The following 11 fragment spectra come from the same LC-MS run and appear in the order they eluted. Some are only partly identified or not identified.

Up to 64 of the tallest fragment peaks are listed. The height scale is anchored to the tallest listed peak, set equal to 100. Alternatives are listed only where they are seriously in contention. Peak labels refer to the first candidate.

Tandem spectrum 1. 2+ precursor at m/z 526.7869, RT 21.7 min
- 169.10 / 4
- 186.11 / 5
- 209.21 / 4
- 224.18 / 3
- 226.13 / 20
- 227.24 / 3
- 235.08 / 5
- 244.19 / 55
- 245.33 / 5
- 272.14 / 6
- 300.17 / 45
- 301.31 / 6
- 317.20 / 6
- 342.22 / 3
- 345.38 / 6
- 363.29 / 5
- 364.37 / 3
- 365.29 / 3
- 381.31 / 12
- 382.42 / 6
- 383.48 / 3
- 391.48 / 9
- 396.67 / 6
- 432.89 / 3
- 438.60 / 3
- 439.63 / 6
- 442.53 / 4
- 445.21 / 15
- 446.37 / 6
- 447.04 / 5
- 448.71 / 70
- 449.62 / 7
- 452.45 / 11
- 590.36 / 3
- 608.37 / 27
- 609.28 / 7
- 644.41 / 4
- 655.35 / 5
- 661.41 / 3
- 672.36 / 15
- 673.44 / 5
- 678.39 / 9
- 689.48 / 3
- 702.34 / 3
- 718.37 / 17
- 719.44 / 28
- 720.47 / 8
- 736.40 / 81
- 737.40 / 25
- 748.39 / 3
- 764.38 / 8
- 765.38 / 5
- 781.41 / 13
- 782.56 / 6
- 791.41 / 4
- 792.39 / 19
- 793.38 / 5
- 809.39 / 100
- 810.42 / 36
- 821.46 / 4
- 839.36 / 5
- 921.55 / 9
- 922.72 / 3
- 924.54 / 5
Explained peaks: y(2) +PK 244.19, y(3) +H 381.31, y(5) +NL 608.37, y(6) +Q 736.40, y(7) +K(cam) 921.55, b(2) +MK(cam) 317.20, b(3) +Q 445.21, b(5) +NL 672.36, b(6) +H 809.39, y(2)-H2O 226.13, y(3)-H2O 363.29, y(5)-H2O 590.36, y(6)-H2O 718.37, y(6)-NH3 719.44, b(2)-NH3 300.17, b(5)-NH3 655.35, b(6)-H2O 791.41, b(6)-NH3 792.39, a(5) 644.41, a(6) 781.41, b(3) isotope 446.37, y(5) isotope 609.28, b(5) isotope 673.44, y(6)-NH3 isotope 720.47, y(6) isotope 737.40, b(6)-NH3 isotope 793.38, b(6) isotope 810.42, y(7) isotope 922.72
Putative peptide: MK(cam)QNLHPK, likely

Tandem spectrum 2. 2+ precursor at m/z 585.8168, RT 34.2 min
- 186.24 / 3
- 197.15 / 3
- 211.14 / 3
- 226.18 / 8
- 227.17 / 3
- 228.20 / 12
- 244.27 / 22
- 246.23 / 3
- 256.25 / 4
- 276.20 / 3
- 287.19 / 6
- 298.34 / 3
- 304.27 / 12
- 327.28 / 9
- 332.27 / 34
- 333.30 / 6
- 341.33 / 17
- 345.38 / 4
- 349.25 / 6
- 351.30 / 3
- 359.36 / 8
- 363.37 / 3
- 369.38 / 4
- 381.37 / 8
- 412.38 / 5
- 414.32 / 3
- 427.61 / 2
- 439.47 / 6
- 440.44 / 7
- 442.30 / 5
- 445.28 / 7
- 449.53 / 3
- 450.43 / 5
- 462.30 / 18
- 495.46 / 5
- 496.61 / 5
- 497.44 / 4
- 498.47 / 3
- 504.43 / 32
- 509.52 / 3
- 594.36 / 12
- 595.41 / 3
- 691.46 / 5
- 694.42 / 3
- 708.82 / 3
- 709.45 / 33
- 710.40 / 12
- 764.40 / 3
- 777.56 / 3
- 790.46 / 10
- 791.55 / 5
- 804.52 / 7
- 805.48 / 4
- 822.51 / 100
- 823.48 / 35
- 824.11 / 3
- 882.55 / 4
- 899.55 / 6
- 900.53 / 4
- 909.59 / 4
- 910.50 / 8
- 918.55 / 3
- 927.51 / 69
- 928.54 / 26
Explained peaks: y(2) +PK 244.27, y(3) +H 381.37, y(5) +NV 594.36, y(6) +D 709.45, y(7) +L 822.51, y(8)++ +K(cam) 504.43, b(2) +YK(cam) 349.25, b(3) +L 462.30, b(6) +DNV 790.46, b(7) +H 927.51, y(2)-H2O 226.18, y(7)-H2O 804.52, b(2)-NH3 332.27, b(3)-NH3 445.28, b(7)-H2O 909.59, b(7)-NH3 910.50, a(7) 899.55, y(5) isotope 595.41, y(6) isotope 710.40, b(6) isotope 791.55, y(7) isotope 823.48, b(7) isotope 928.54
Putative peptide: YK(cam)LDNVHPK, likely

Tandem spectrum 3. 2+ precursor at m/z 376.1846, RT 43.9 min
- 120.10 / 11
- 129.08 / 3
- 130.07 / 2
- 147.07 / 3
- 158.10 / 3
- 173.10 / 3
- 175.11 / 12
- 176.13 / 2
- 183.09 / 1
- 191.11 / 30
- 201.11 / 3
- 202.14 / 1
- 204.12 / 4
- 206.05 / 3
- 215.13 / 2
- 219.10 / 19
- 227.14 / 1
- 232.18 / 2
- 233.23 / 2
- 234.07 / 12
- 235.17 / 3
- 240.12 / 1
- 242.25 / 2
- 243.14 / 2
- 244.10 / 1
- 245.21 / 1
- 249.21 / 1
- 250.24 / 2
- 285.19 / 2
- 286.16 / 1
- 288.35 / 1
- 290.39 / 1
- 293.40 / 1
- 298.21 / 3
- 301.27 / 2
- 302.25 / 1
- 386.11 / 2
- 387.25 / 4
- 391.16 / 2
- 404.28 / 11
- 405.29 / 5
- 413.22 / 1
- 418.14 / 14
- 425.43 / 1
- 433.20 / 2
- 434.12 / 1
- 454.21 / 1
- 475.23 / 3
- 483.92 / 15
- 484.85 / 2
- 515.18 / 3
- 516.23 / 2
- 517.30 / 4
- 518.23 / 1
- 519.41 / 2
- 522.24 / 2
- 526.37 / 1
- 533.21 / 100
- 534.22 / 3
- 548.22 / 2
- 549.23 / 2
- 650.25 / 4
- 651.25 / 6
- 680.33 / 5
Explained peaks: y(1) +K 147.07, y(2) +G 204.12, y(4) +VN(deam) 418.14, y(5) +D 533.21, y(6) +F 680.33, b(2) +AF 219.10, b(4) +DV 433.20, y(1)-H2O 129.08, y(5)-H2O 515.18, b(2)-H2O 201.11, a(2) 191.11, immonium F 120.10, y(5) isotope 534.22
Putative peptide: AFDVN(deam)GK, near certain
Formula: C33H50N8O12

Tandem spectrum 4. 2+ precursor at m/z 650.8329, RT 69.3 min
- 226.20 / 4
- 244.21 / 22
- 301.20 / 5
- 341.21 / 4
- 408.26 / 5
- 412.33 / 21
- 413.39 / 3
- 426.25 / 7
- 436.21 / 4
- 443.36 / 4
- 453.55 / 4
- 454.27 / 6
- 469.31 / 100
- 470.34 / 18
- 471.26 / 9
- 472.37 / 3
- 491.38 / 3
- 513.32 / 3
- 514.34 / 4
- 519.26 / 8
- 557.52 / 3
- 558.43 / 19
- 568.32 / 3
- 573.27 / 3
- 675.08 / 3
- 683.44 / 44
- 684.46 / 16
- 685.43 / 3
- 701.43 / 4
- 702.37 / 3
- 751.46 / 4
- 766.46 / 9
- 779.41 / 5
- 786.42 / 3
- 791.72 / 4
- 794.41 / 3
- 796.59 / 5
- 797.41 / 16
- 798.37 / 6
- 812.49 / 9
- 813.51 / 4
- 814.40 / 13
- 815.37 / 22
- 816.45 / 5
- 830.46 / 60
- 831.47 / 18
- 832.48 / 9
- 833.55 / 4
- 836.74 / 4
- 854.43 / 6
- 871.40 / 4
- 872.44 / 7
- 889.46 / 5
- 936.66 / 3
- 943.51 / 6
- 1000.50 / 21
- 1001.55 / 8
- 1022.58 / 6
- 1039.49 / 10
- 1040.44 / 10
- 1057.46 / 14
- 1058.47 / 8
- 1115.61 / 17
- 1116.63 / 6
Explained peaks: y(2) +PK 244.21, y(4) +PA 412.33, y(5) +G 469.31, y(7) +TL 683.44, y(8) +M(ox) 830.46, y(9) +L 943.51, y(10) +G 1000.50, y(11) +N(deam) 1115.61, y(11)++ 558.43, b(3) +ANN(deam) 301.20, b(5) +GL 471.26, b(9) 889.46, b(11) +PA 1057.46, y(2)-H2O 226.20, y(8)-H2O 812.49, b(4)-NH3 341.21, b(5)-NH3 454.27, b(8)-H2O 814.40, b(8)-NH3 815.37, b(9)-H2O 871.40, b(9)-NH3 872.44, b(11)-H2O 1039.49, y(4) isotope 413.39, y(5) isotope 470.34, y(7) isotope 684.46, b(8)-NH3 isotope 816.45, y(8) isotope 831.47, y(10) isotope 1001.55, b(11) isotope 1058.47, y(11) isotope 1116.63
Putative peptide: ANN(deam)GLM(ox)TLGPAPK, near certain
Formula: C55H93N15O19S

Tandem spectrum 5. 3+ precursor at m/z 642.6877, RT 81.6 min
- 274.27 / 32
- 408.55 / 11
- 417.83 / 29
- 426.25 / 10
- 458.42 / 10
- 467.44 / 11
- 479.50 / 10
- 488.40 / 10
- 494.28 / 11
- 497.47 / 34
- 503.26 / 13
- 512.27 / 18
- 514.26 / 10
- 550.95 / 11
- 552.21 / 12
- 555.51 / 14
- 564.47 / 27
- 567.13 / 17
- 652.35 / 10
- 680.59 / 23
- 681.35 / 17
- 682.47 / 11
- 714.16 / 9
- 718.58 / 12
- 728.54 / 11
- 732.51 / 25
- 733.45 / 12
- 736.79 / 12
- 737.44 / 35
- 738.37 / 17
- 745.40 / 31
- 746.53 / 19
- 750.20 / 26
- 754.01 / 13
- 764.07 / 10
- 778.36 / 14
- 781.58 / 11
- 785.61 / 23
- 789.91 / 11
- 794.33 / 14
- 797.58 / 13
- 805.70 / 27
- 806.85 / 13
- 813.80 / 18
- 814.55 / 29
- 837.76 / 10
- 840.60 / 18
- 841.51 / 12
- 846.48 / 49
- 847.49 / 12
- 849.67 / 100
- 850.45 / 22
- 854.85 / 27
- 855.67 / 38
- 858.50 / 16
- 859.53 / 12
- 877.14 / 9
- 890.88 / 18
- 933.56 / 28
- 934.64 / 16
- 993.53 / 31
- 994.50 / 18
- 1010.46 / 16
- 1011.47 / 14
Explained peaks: y(6) 732.51, y(7) +N 846.48, y(8) +F 993.53, y(8)++ 497.47, y(12)++ 680.59, y(14)++ +HI 805.70, b(8) 737.44, b(9)++ +P 417.83, b(10) +V 933.56, b(10)++ 467.44, a(5) 426.25, y(6) isotope 733.45, b(8) isotope 738.37, y(7) isotope 847.49, b(10) isotope 934.64, y(8) isotope 994.50
Putative peptide: GGTTHIGLPVFNTVK(cam)EAK, likely; else GGTTHIGLPVFNTVKE(cam)AK, long shot
Same sequence; the site is what is uncertain.

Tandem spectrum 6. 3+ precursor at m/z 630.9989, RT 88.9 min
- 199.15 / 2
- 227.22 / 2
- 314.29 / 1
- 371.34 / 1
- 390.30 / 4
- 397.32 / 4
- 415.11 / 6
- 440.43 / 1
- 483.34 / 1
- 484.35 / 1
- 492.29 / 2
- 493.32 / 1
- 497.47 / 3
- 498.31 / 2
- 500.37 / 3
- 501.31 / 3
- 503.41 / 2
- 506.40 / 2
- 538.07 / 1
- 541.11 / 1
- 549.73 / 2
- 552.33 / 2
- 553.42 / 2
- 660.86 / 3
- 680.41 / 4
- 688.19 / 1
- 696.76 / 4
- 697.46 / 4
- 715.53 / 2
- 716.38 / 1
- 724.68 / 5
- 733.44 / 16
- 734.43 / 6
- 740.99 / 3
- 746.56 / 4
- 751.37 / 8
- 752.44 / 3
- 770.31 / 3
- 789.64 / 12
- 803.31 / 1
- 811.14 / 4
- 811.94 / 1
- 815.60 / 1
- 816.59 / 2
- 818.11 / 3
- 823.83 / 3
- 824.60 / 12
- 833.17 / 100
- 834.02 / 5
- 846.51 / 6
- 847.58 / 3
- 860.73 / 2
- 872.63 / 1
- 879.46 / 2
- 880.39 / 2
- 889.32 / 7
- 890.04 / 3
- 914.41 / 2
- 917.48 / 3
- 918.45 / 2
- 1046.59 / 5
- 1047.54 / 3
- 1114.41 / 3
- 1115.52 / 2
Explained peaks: y(4) 552.33, y(5) +Q 680.41, y(6) +A 751.37, y(8)++ +NQ 497.47, y(12)++ 740.99, y(13)++ +P 789.64, y(14)++ +S 833.17, b(2) +II 227.22, y(6)-H2O 733.44, a(2) 199.15, y(6) isotope 752.44
Putative peptide: IISPK(cm)VDSNQAQYELK, likely

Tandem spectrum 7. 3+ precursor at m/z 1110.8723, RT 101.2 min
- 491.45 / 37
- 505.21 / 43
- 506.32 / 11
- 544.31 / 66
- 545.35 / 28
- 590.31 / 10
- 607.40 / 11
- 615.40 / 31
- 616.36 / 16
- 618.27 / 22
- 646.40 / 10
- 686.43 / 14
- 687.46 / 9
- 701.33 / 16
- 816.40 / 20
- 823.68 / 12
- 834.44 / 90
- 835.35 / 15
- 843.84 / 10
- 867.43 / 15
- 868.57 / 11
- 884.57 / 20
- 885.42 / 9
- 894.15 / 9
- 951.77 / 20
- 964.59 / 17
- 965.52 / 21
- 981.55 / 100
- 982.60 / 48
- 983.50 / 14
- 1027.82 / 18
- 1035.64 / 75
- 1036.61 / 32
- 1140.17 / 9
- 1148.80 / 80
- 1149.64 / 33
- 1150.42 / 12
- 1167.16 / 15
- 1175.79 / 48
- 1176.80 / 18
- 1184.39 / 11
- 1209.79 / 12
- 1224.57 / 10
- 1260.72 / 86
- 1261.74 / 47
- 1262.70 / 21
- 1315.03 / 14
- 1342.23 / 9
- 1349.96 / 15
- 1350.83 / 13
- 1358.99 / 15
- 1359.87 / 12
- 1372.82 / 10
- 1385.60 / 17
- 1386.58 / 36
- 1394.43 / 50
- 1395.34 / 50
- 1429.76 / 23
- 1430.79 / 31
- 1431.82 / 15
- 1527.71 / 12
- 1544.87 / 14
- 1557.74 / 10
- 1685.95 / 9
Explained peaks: y(5) 544.31, y(6) +A 615.40, y(7) +A 686.43, y(9) +PT 884.57, y(10) +P 981.55, y(10)++ 491.45, y(12) +NN 1209.79, y(13) +Y 1372.82, y(14) +G 1429.76, y(15) +N(deam) 1544.87, y(16)++ +T 823.68, y(24)++ 1148.80, y(25)++ +A 1184.39, b(5) 646.40, b(8) +GFN 964.59, b(9) +A 1035.64, b(12) +PGA 1260.72, b(15) +PEA 1557.74, b(17) +GA 1685.95, b(17)++ 843.84, b(18)++ +T 894.15, b(19)++ +N(deam) 951.77, b(23)++ 1175.79, b(24)++ +P 1224.57, b(27)++ +PTA 1358.99, b(28)++ +A 1394.43, y(15)-NH3 1527.71, b(17)-H2O++ 834.44, y(5) isotope 545.35, y(6) isotope 616.36, y(9) isotope 885.42, y(10) isotope 982.60, b(9) isotope 1036.61, b(12) isotope 1261.74
Putative peptide: LRYNVGFNAPGAPEAGATN(deam)GYNNPPTAAPGNTR, likely; else LRYNVGFN(deam)APGAPEAGATNGYNNPPTAAPGNTR, long shot
Same sequence; the site is what is uncertain.

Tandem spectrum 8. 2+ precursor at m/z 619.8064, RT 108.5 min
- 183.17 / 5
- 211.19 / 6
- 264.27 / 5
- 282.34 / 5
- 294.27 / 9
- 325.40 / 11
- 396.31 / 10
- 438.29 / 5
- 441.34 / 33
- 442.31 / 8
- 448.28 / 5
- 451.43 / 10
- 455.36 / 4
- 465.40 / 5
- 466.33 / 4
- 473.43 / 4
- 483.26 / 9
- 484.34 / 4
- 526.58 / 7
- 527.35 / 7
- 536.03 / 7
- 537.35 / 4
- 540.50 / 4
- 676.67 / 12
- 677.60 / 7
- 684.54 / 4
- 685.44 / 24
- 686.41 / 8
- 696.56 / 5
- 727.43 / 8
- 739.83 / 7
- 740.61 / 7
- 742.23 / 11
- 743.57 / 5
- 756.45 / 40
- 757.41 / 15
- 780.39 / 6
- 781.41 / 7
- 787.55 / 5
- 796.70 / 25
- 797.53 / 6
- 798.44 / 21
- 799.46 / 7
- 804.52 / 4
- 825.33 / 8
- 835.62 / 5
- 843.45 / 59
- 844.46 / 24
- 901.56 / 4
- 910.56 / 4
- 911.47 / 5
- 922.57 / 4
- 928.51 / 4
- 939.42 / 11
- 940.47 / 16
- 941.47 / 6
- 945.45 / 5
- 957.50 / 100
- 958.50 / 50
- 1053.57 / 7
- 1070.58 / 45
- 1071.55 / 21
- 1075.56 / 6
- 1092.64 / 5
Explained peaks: y(2) +FK 294.27, y(3) +F 441.34, y(5) +ED 685.44, y(6) +A 756.45, y(7) +S 843.45, y(8) +N 957.50, y(9) +L 1070.58, b(3) +APL 282.34, b(4) +N 396.31, b(5) +S 483.26, b(8) +AED 798.44, b(9) +F 945.45, b(10) +F 1092.64, y(8)-H2O 939.42, y(8)-NH3 940.47, y(9)-NH3 1053.57, b(3)-H2O 264.27, b(5)-H2O 465.40, b(6)-NH3 537.35, b(8)-H2O 780.39, b(8)-NH3 781.41, b(9)-NH3 928.51, b(10)-NH3 1075.56, a(5) 455.36, y(3) isotope 442.31, y(5) isotope 686.41, y(6) isotope 757.41, b(8) isotope 799.46, y(7) isotope 844.46, y(8)-NH3 isotope 941.47, y(8) isotope 958.50, y(9) isotope 1071.55
Putative peptide: APLNSAEDFFK, near certain
Formula: C57H83N13O18

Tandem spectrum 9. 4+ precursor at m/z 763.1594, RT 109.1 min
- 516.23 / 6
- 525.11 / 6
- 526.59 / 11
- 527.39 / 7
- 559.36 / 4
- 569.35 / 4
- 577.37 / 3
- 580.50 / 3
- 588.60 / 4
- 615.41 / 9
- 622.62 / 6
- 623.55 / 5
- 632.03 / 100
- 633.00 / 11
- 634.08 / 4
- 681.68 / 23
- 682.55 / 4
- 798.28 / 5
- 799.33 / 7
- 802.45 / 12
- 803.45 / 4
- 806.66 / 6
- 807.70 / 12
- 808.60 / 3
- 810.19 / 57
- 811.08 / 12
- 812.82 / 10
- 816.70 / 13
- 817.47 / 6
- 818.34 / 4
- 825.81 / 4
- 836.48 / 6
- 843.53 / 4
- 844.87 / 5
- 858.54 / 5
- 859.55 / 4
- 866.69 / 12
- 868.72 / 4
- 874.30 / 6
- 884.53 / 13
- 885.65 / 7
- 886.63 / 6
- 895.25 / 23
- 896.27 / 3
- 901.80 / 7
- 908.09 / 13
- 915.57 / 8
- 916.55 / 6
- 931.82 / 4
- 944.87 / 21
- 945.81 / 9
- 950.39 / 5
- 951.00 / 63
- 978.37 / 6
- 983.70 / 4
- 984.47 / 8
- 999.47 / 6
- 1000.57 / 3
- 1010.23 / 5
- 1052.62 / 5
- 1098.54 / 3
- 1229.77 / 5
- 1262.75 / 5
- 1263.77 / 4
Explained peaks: y(5) 559.36, y(7) +NE 802.45, y(8) +I 915.57, y(9) +H 1052.62, y(11) +PL 1262.75, y(12)++ +V 681.68, y(15)++ +TVG 810.19, y(16)++ +L 866.69, y(17)++ +G 895.25, y(19)++ +ET 1010.23, y(23)+++ 812.82, y(25)+++ +TK(cam) 908.09, y(27)+++ +GA 951.00, b(6) 615.41, b(9) +PAT 884.53, b(16)++ 816.70, b(16)-H2O++ 807.70, y(7) isotope 803.45, b(9) isotope 885.65, y(8) isotope 916.55, y(11) isotope 1263.77
Putative peptide: VTGATK(cam)PATM(ox)ETGLTVGVPLHINEGDVLR, likely

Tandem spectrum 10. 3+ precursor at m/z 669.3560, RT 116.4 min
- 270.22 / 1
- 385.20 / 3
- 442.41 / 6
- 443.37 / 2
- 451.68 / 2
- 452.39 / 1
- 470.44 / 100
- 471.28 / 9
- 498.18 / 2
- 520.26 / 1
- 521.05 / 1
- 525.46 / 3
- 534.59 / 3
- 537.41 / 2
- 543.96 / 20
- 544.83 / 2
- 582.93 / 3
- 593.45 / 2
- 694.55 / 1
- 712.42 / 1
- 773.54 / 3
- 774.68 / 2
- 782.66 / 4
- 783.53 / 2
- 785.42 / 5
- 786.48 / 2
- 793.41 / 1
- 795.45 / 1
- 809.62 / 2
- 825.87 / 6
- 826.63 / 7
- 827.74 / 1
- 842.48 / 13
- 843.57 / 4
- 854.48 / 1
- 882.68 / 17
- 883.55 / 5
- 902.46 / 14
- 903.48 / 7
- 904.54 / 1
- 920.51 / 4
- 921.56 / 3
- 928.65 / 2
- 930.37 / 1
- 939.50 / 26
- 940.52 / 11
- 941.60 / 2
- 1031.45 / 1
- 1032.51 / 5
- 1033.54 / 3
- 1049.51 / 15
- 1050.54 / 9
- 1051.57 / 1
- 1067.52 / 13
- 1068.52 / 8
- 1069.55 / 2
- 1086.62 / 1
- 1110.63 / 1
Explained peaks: y(4) 442.41, y(7) +DDI 785.42, y(8) +G 842.48, y(9) +P 939.50, y(9)++ 470.44, y(10) +F 1086.62, y(10)++ 543.96, y(14)++ 825.87, y(15)++ +L 882.68, b(7) 920.51, b(8) +F 1067.52, b(7)-H2O 902.46, b(8)-H2O 1049.51, b(8)-H2O++ 525.46, y(4) isotope 443.37, y(7) isotope 786.48, y(8) isotope 843.57, b(7) isotope 921.56, y(9) isotope 940.52, b(8)-H2O isotope 1050.54, b(8) isotope 1068.52
Putative peptide: ELLSK(cam)YEFPGDDIPVVK, likely

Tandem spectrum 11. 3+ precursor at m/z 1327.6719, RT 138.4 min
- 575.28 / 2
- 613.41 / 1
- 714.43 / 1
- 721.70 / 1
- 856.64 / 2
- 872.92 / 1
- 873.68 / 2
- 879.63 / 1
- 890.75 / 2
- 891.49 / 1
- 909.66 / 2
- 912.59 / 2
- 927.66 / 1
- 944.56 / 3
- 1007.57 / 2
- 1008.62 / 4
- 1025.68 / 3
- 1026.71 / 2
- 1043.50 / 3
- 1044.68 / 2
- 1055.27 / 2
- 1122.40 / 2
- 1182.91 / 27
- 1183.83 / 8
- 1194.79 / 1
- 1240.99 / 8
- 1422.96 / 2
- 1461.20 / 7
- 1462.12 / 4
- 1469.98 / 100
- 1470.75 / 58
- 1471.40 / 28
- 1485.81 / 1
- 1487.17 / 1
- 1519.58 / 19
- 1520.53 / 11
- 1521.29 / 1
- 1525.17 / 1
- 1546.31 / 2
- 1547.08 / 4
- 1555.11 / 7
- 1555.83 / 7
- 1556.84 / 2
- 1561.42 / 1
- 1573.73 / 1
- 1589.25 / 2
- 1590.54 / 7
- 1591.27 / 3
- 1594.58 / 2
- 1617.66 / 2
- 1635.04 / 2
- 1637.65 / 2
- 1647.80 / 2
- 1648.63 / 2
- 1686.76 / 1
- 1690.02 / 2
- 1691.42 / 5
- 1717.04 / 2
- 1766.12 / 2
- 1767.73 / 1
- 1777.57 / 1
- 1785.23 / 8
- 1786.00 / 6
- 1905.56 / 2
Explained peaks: y(17)++ 1055.27, y(20)++ +GPT 1182.91, y(25)++ 1469.98, y(26)++ +V 1519.58, y(27)++ +A 1555.11, y(28)++ +A 1590.54, y(32)++ 1785.23, b(10) 944.56, b(11) +V 1043.50, b(16) 1617.66, b(25)++ 1240.99, b(11)-H2O 1025.68, b(11)-H2O isotope 1026.71, b(11) isotope 1044.68
Putative peptide: LSLVSTSNAAVPFTNN(deam)GPTPLLVADVWEHAYYVDYR, likely; else LSLVSTSNAAVPFTN(deam)NGPTPLLVADVWEHAYYVDYR, long shot
Same sequence; the site is what is uncertain.

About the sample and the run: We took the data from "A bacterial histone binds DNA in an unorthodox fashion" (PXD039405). Conditions of this sample: organism: Bdellovibrio bacteriovorus; material: cells; extract: sucrose gradient top fraction (soluble cytosolic proteins); method: LTQ Orbitrap Velos, CID, 120 min stepped gradient. Digestion: trypsin. Fragment ions were generated by CID. Fragments were measured at unit resolution, so match them within 0.5 m/z.